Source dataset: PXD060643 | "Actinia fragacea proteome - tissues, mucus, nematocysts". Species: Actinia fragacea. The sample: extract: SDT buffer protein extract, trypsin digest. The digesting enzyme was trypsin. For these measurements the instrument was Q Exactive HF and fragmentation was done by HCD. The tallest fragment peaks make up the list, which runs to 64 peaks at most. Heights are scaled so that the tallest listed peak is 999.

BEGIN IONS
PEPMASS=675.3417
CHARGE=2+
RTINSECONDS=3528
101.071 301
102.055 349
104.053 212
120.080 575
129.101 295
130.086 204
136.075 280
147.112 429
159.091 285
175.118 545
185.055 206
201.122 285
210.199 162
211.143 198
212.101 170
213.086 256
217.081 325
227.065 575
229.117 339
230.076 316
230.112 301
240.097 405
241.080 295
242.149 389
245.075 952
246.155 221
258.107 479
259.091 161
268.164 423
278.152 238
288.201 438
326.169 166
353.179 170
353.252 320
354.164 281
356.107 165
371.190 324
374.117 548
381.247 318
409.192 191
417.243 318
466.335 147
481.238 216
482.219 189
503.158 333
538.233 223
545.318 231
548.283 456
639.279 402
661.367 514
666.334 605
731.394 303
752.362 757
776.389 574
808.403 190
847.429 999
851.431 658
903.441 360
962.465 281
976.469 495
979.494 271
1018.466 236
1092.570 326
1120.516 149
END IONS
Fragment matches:
y1: 147.112
y2: 278.152
y3: 409.192
y4: 538.233
y5: 639.279
y6: 752.362
y7: 851.431
y8: 979.494
y9: 1092.570
b2: 258.107
b3: 371.190
y1-H2O: 129.101
y1-NH3: 130.086
y8-NH3: 962.465
b2-H2O: 240.097
b2-NH3: 241.080
b3-H2O: 353.179
b3-NH3: 354.164
b4-H2O: 481.238
b4-NH3: 482.219
a1: 101.071
a2: 230.112
prec-H2O^2: 666.334
Imm-E: 102.055
Imm-M: 104.053
Best hit: QELQVLTEMMK
Certainty: 0.99
Calculated mass: 1348.6731 Da | Bonds covered: 9 of 10 | Source protein: Uncharacterized protein LOC116295159 (LOC116295159, A0A6P8HTM5) | Position in protein: 133-143 | Precursor neutral mass: 1348.669 Da | Specificity: one end was not made by the enzyme